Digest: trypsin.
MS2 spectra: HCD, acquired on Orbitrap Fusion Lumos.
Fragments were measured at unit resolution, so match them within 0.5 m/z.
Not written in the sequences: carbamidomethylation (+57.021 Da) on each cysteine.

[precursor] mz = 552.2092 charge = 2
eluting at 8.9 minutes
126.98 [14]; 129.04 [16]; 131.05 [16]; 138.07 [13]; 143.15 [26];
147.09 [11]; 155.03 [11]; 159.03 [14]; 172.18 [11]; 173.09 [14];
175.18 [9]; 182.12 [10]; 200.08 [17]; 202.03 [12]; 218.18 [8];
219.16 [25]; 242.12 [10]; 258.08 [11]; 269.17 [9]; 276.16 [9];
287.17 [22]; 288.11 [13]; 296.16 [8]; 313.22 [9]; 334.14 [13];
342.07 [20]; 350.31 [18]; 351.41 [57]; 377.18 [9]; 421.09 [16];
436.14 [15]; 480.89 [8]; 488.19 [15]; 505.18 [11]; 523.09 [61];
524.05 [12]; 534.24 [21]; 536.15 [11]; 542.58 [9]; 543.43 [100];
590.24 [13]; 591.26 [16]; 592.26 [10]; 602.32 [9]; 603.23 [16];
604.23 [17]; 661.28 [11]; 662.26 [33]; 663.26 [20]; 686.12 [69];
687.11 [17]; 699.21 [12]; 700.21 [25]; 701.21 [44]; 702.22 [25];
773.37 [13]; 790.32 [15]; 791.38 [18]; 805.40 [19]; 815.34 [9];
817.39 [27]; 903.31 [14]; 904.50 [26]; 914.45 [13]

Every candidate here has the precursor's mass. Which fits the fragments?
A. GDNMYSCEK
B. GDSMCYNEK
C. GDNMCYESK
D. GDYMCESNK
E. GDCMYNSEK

The answer is GDNMYSCEK, option A. The number of matched b and y ions is 8 for A, 4 for B, 6 for C, 3 for D and 4 for E.

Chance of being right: 99%
Interpreted peaks:
y1-H2O: 129.04
y1: 147.09
b2-H2O: 155.03
b2: 173.09
y2-H2O: 258.08
b3-H2O: 269.17
y2: 276.16
b3: 287.17
y3: 436.14
y4: 523.09
y4 M+1: 524.05
precursor-H2O++: 543.43
y5: 686.12
y5 M+1: 687.11
y6: 817.39